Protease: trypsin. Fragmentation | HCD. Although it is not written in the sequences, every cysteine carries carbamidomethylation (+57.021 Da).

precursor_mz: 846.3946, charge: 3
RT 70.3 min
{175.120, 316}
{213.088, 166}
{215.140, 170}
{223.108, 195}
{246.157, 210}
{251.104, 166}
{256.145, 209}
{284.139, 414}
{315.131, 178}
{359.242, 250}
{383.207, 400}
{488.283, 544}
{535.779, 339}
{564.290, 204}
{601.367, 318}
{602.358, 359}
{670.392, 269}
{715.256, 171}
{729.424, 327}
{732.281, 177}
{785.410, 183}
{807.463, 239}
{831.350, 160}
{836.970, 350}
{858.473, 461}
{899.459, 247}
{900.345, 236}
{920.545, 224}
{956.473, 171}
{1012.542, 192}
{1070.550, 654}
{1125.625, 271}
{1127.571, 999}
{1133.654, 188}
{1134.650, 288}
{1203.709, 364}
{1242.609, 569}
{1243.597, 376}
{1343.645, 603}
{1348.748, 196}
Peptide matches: {"QDACWAVSYLTDGPDEQIELAR": "99%"}
Modified residues: only the fixed ones
Elemental formula: C109H165N29O39S
Calculated mass: 2536.1540 Da
Error: +3.1 ppm
Explained intensity: 59%
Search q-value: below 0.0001
Neutral mass: 2536.162 Da
Stretches of unproven order: Q1-A3, C4-A6, S8-L10, P14-D15
Matched peaks: 175.120 -> y1, 213.088 -> internal PD, 215.140 -> internal LT, 223.108 -> internal SY-CO, 246.157 -> y2, 251.104 -> internal SY, 315.131 -> b3, 359.242 -> y3, 488.283 -> y4, 535.779 -> y9^2, 564.290 -> y10^2, 601.367 -> y5, 715.256 -> b6-NH3, 729.424 -> y6, 732.281 -> b6, 831.350 -> b7, 858.473 -> y7, 956.473 -> y8-NH3, 1070.550 -> y9, 1127.571 -> y10, 1242.609 -> y11, 1343.645 -> y12